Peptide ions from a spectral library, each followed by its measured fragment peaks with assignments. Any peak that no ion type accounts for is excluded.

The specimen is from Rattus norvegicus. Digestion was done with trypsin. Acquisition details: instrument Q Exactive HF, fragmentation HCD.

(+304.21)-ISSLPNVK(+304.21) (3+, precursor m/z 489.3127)
184.108 15 "internal PN-CO"
186.124 7 "internal NV-CO"
212.103 69 "internal PN"
214.118 2 "internal NV"
305.214 34 "tag ion"
311.171 6 "internal PNV"
372.732 5 "y4-NH3++"
381.245 4 "y4++"
390.303 25 "a1"
418.298 53 "b1"
451.319 100 "y1"
477.336 3 "a2"
487.320 15 "b2-H2O"
505.330 40 "b2"
550.388 35 "y2"
564.367 24 "a3"
574.352 58 "b3-H2O"
592.362 88 "b3"
647.404 19 "y3-NH3"
664.431 28 "y3"
677.451 22 "a4"
687.435 12 "b4-H2O"
705.446 26 "b4"
744.456 5 "y4-NH3"
761.485 8 "y4"
916.542 3 "b6"
Estimated confidence: very strong